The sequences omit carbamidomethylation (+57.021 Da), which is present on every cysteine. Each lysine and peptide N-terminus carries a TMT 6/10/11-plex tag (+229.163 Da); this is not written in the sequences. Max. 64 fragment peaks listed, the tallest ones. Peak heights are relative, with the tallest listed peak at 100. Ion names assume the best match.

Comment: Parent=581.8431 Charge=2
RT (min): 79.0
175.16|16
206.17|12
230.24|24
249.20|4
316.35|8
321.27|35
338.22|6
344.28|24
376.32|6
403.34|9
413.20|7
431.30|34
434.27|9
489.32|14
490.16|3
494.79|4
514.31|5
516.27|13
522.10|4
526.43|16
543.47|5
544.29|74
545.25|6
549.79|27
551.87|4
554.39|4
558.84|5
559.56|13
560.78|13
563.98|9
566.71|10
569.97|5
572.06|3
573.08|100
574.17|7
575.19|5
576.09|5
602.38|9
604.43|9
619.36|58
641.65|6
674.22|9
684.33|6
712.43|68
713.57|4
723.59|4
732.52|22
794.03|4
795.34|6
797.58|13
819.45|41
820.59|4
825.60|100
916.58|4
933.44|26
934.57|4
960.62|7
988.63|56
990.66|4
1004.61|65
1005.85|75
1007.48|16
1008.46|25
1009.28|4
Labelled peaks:
y1: 175.16
a1: 316.35
y2: 338.22
b1: 344.28
a2: 403.34
b2-H2O: 413.20
b2: 431.30
y3-NH3: 434.27
a3: 516.27
b3-H2O: 526.43
b3: 544.29
b3 iso1: 545.25
precursor-H2O^2+: 573.08
y5-NH3: 602.38
y5: 619.36
b5: 712.43
b5 iso1: 713.57
y6: 732.52
a6: 797.58
y7: 819.45
y7 iso1: 820.59
b6: 825.60
a7: 960.62
b7: 988.63
Likeliest peptide: NSLPALYR (0.99)
Backbone bonds with an ion: 6 of 7; Protein match: Prohibitin (PAPYR_9058, A0ABQ8UEU4); Protein positions: 115-122; Taxon: Paratrimastix pyriformis; Order not fixed by the main ion series: P4-A5

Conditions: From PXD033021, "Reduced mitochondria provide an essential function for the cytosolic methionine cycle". Taxon: Paratrimastix pyriformis. Conditions of this sample: material: cells; tmt channels: differential centrifugation subcellular fractions (LOPIT). The digestion used trypsin. Recorded with CID fragmentation (instrument: Orbitrap Fusion). Fragment tolerance: 0.5 m/z.